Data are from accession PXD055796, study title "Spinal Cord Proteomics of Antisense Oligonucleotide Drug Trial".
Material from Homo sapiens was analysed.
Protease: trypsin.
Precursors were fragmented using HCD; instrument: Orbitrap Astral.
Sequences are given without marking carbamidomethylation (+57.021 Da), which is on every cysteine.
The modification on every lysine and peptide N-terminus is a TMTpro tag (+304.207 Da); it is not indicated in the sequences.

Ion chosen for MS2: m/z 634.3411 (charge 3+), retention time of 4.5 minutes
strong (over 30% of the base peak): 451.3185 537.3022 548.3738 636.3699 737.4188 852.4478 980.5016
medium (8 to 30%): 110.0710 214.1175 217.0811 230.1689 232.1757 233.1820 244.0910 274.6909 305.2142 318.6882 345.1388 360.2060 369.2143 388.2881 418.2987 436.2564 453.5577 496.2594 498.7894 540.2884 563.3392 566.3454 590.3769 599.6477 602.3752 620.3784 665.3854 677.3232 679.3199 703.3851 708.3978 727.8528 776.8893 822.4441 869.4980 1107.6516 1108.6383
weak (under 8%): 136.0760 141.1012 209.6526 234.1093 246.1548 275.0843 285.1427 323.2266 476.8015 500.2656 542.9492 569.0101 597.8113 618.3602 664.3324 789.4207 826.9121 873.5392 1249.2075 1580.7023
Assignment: MTVTDQVNCPK - 0.99
Molecular formula: C68[13C]14H139N17[15N]4O25S2
Calculated mass: 1900.0043 Da
Bond coverage: 10 of 10
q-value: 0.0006
Source protein: Apolipoprotein D (APOD, P05090)
Residues: 177-187
Neutral mass: 1900.001 Da
What each peak is:
ion	m/z
y1 +K	451.3185
y2 +P	548.3738
y2^2	274.6909
y3 +C	708.3978
y4 +N	822.4441
b1 +M	436.2564
b2 +T	537.3022
b3 +V	636.3699
b4 +T	737.4188
b5 +D	852.4478
b6 +Q	980.5016
b3-18	618.3602
int VN	214.1175
int TD	217.0811
int DQ	244.0910
int TDQ	345.1388
intact tag	305.2142